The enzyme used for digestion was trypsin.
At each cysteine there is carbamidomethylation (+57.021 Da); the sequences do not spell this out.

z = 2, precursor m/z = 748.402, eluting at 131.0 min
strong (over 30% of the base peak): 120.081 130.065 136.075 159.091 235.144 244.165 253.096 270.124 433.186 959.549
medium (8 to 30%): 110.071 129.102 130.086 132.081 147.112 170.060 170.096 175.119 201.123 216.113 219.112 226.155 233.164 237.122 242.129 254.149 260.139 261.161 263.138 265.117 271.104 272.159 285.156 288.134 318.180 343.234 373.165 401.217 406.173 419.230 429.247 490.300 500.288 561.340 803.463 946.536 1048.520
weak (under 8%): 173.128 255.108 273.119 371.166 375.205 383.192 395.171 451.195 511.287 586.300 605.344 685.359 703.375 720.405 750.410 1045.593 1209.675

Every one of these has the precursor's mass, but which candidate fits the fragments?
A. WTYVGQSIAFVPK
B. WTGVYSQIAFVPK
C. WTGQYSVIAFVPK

Answer A: WTYVGQSIAFVPK.

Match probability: 99%
Fragment ions: 147.11 is y1, 244.17 is y2, 343.23 is y3, 490.30 is y4, 561.34 is y5, 946.54 is y9, 1045.59 is y10, 288.13 is b2, 451.20 is b3, 129.10 is y1-H2O, 130.09 is y1-NH3, 226.16 is y2-H2O, 270.12 is b2-H2O, 433.19 is b3-H2O, 260.14 is a2, 173.13 is SI-CO internal, 201.12 is SI internal, 219.11 is AF internal, 235.14 is YV-CO internal, 237.12 is TY-CO internal, 254.15 is SIA-H2O internal, 255.11 is GQS-H2O internal, 263.14 is YV internal, 265.12 is TY internal, 272.16 is SIA internal, 273.12 is GQS internal, 285.16 is VGQ internal, 318.18 is AFV internal, 419.23 is SIAF internal, 120.08 is imm F, 136.08 is imm Y, 159.09 is imm W